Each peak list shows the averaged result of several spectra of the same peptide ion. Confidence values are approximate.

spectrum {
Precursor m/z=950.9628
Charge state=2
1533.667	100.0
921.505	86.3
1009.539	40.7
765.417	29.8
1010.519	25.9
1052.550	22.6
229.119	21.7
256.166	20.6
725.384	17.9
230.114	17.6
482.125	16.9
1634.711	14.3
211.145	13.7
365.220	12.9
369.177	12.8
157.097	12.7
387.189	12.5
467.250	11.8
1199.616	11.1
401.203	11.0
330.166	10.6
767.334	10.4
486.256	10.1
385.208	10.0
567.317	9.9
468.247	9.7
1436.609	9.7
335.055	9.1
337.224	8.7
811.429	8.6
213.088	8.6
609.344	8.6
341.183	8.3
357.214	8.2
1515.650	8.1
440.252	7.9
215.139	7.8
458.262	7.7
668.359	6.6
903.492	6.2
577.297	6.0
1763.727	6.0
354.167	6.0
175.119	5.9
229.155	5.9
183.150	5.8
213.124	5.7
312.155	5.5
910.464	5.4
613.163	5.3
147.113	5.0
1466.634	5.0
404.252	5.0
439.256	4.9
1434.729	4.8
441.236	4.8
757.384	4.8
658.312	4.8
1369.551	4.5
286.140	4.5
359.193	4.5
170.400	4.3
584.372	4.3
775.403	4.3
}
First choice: GVVETP(+15.99)CFMPVGTYGTVK
Estimated confidence: high, 85%
Alternatives: GVVETPCFM(+15.99)PVGTYGTVK - very low, 10%
The fragments leave the site open.
Formula: C85H133N19O26S2
Protein: Queuine tRNA-ribosyltransferase (tgt, P0A847)
Position in protein: 22-39
Protein's organism: Escherichia coli
Order taken from the database: G1-V2, P6-C7, P10-V11, G15-V17
Peak assignments (best match): 147.113 y1; 157.097 b2; 229.155 y2-NH3; 256.166 b3; 312.155 internal VET-H2O; 330.166 internal VET; 357.214 a4; 385.208 b4; 404.252 y4; 458.262 a5; 468.247 b5-H2O; 486.256 b5; 567.317 y5; 668.359 y6; 725.384 y7; 903.492 y9-H2O; 921.505 y9; 1052.550 y10; 1199.616 y11

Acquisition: Sample organism: Escherichia coli. Spectra were acquired by HCD fragmentation.